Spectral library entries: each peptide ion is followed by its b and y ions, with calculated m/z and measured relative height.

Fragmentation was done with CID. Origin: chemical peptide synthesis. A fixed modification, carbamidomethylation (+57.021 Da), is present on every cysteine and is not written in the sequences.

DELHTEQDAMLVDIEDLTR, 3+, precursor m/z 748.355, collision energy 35
1283.56 0.06 b11+
1170.47 0.18 b10+
1073.58 0.06 y9+
1039.43 0.12 b9+
1034.97 0.42 b18++
984.45 0.64 b17++
960.50 0.42 y8+
927.91 0.15 b16++
870.39 0.48 b15++
861.43 0.88 y7+
853.37 0.03 b7+
805.87 0.45 b14++
725.31 0.03 b6+
691.82 0.94 b12++
642.28 1.00 b11++
633.32 0.58 y5+
585.74 0.36 b10++
537.30 0.06 y9++
520.22 0.09 b9++
504.28 0.36 y4+
480.75 0.06 y8++
389.25 0.09 y3+
276.17 0.12 y2+

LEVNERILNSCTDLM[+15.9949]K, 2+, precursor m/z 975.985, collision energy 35
1657.82 0.17 b14+
1544.74 0.52 b13+
1429.71 0.07 b12+
1366.68 0.03 y11+
1328.66 0.07 b11+
1168.63 0.10 b10+
1097.50 0.07 y9+
1081.60 0.41 b9+
984.41 0.03 y8+
967.56 1.00 b8+
919.44 0.03 y15++
902.93 0.07 b15++
870.37 0.24 y7+
854.47 0.45 b7+
829.41 0.07 b14++
805.39 0.10 y13++
783.34 0.03 y6+
772.87 0.14 b13++
748.37 0.03 y12++
741.39 0.14 b6+
683.84 0.03 y11++
623.31 0.07 y5+
522.26 0.03 y4+
407.23 0.21 y3+

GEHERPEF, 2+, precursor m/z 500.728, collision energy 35
835.37 0.03 b7+
814.38 0.08 y6+
677.33 0.26 y5+
609.27 0.12 b5+
548.28 0.12 y4+
472.22 0.02 y7++
453.17 0.07 b4+
418.19 0.30 b7++
407.70 1.00 y6++
392.18 0.08 y3+
353.67 0.02 b6++
324.13 0.06 b3+
227.09 0.03 b4++

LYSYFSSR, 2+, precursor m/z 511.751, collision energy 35
909.41 0.03 y7+
746.35 1.00 y6+
674.32 0.02 b5+
659.31 0.12 y5+
527.25 0.01 b4+
496.25 0.16 y4+
455.21 0.02 y7++
364.19 0.07 b3+
349.18 0.09 y3+
277.15 0.36 b2+
262.15 0.02 y2+

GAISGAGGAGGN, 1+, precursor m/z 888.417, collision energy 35
831.40 0.02 y11+
760.36 0.44 y10+
756.36 0.86 b11+
699.34 0.41 b10+
647.27 1.00 y9+
642.32 0.80 b9+
571.28 0.17 b8+
560.24 0.57 y8+
514.26 0.14 b7+
503.22 0.15 y7+
457.24 0.05 b6+
432.18 0.53 y6+
375.16 0.04 y5+
318.14 0.03 y4+

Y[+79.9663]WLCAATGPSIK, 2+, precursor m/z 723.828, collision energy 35
1300.54 0.08 b11+
1187.46 0.01 b10+
1017.54 0.62 y10+
1003.37 0.10 b8+
946.35 0.23 b7+
904.46 1.00 y9+
845.31 0.36 b6+
774.27 0.23 b5+
744.43 0.60 y8+
703.23 0.19 b4+
673.39 0.51 y7+
602.35 0.67 y6+
543.20 0.39 b3+
509.27 0.04 y10++
501.30 0.58 y5+
444.28 0.18 y4+
430.12 0.77 b2+
347.23 0.01 y3+
260.20 0.02 y2+

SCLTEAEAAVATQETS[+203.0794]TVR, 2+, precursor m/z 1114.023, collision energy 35
1765.84 0.02 y15+
1636.80 0.03 y14+
1565.77 0.02 y13+
1562.70 0.40 b15+
1461.65 0.21 b14+
1436.72 0.02 y12+
1365.69 0.05 y11+
1332.61 0.21 b13+
1294.65 0.04 y10+
1204.55 0.26 b12+
1195.58 0.17 y9+
1124.54 0.04 y8+
1103.50 0.21 b11+
1070.51 0.06 y18++
1032.47 1.00 b10+
1023.50 0.05 y7+
990.49 0.08 y17++
933.40 0.36 b9+
895.44 0.07 y6+
883.43 0.02 y15++
862.36 0.20 b8+
818.90 0.02 y14++
791.32 0.10 b7+
766.39 0.01 y5+
662.28 0.06 b6+
647.83 0.03 y10++
598.29 0.01 y9++
591.24 0.01 b5+
462.20 0.39 b4+
375.24 0.13 y3+